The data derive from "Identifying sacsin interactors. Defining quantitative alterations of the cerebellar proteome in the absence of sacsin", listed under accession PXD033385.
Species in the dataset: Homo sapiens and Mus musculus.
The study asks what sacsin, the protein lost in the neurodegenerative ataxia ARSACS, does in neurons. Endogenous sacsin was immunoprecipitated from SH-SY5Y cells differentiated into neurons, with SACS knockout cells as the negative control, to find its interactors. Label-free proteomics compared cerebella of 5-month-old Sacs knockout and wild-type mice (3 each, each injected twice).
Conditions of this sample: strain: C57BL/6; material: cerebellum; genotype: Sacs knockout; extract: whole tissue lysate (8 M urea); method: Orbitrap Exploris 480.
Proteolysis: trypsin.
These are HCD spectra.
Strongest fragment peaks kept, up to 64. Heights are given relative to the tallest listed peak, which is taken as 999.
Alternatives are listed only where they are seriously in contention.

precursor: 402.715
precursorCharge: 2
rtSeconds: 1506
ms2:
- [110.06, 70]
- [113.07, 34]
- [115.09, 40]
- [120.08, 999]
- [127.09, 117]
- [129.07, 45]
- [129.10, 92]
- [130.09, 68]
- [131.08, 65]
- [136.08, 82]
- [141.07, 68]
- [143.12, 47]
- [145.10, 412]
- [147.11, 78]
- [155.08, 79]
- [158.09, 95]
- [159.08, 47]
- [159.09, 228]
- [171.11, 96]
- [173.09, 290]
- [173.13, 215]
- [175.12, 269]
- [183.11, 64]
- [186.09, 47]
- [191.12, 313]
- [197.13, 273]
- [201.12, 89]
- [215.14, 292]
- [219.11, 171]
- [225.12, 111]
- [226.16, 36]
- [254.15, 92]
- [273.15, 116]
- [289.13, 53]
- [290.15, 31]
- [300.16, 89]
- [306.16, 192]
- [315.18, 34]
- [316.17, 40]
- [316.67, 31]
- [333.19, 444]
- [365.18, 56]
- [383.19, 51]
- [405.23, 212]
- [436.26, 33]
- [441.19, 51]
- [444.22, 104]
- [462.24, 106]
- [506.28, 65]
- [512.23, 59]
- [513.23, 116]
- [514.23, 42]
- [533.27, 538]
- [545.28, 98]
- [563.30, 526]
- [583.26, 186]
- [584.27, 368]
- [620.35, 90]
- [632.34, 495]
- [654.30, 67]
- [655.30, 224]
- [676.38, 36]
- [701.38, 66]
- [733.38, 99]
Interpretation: ATVAEWK, near certain
Mods: none | Explained intensity: 34% | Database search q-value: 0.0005 | Observed mass: 803.415 Da | Residues the ladder does not order: none
Identified fragments: 129.10 y1-H2O; 130.09 y1-NH3; 145.10 a2; 147.11 y1; 155.08 b2-H2O; 159.09 immonium W; 173.09 b2; 254.15 b3-H2O; 300.16 internal-VAE; 315.18 y2-H2O; 316.17 y2-NH3; 316.67 y5++; 333.19 y2; 444.22 y3-H2O; 462.24 y3; 533.27 y4; 632.34 y5; 733.38 y6